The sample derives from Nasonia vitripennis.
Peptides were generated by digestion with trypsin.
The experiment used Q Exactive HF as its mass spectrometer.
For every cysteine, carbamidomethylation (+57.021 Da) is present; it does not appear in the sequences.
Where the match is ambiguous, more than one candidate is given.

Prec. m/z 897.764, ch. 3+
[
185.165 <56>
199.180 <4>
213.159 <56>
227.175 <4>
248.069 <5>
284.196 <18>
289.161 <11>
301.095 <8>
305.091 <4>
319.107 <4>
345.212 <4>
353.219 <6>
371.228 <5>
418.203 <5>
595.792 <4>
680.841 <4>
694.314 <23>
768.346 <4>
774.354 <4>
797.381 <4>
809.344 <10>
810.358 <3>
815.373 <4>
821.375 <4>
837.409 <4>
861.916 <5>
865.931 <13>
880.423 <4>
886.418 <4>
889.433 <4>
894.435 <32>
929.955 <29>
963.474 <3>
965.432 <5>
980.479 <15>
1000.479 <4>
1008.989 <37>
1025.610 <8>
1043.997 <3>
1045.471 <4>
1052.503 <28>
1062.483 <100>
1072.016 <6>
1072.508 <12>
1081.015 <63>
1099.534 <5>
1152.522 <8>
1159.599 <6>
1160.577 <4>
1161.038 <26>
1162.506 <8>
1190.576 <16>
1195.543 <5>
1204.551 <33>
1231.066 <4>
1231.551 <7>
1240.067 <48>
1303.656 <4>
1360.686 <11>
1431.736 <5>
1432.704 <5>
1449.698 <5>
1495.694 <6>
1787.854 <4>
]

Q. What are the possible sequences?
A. LVASCGSGTAGGNQAGLKPGVDFEENR, confident

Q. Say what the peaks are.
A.
* 185.165 = a2
* 213.159 = b2
* 248.069 = SC internal
* 284.196 = b3
* 289.161 = y2
* 301.095 = ASC-H2O internal
* 305.091 = SCG internal
* 319.107 = ASC internal
* 353.219 = b4-H2O
* 371.228 = b4
* 418.203 = y3
* 595.792 = y10(2+)
* 680.841 = y12(2+)
* 694.314 = y5
* 809.344 = y6
* 815.373 = b9-H2O
* 837.409 = y15(2+)
* 865.931 = y16(2+)
* 886.418 = b10-H2O
* 894.435 = y17(2+)
* 929.955 = y18(2+)
* 965.432 = y8
* 980.479 = y19(2+)
* 1000.479 = y20-NH3(2+)
* 1008.989 = y20(2+)
* 1043.997 = y21-NH3(2+)
* 1052.503 = y21(2+)
* 1062.483 = y9
* 1072.016 = y22-H2O(2+)
* 1072.508 = y22-NH3(2+)
* 1081.015 = y22(2+)
* 1152.522 = y23-NH3(2+)
* 1161.038 = y23(2+)
* 1190.576 = y10
* 1195.543 = y24-H2O(2+)
* 1204.551 = y24(2+)
* 1231.066 = y25-H2O(2+)
* 1231.551 = y25-NH3(2+)
* 1240.067 = y25(2+)
* 1303.656 = y11
* 1360.686 = y12
* 1431.736 = y13
* 1787.854 = y17